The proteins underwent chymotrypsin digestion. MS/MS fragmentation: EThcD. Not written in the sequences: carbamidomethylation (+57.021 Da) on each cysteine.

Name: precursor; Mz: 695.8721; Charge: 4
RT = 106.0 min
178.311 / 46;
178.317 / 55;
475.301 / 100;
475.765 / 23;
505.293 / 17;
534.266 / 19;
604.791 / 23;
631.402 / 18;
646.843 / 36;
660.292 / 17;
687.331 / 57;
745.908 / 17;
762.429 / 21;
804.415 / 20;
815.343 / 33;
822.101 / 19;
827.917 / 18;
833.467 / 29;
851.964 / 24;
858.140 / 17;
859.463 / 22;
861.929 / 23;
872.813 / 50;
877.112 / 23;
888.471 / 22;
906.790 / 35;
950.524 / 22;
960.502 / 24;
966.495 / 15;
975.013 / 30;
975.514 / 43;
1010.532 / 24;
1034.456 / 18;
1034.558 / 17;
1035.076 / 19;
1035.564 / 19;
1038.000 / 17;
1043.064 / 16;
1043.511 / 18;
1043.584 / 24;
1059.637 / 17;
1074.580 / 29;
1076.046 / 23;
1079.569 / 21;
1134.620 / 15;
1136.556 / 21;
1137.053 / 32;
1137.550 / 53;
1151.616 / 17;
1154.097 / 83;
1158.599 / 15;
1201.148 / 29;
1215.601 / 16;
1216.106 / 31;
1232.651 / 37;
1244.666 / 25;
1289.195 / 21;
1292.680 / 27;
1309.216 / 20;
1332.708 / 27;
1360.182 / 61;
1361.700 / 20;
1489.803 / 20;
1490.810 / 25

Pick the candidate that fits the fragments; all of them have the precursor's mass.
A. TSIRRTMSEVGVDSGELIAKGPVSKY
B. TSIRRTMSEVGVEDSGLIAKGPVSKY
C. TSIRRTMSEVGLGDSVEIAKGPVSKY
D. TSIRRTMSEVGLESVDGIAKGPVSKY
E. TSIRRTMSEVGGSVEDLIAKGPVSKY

E - TSIRRTMSEVGGSVEDLIAKGPVSKY. Matches among the b, y, c and z ions: 23 for A, 22 for B, 21 for C, 21 for D and 26 for E.

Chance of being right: 0.99
Fragment assignments:
762.429,z7
833.467,z8
1059.637,z10
1489.803,z14
851.964,z17++
1076.046,z21++
1154.097,z22++
859.463,z24+++
888.471,z25+++
966.495,b18++
475.301,c4
631.402,c5
950.524,c8
475.765,c8++
1079.569,c9
1292.680,c12
646.843,c12++
804.415,c15++
861.929,c16++
975.013,c18++
1010.532,c19++
1074.580,c20++
1151.616,c22++
1201.148,c23++
1244.666,c24++
872.813,c25+++
1490.810,z14+H
975.514,c18++ isotope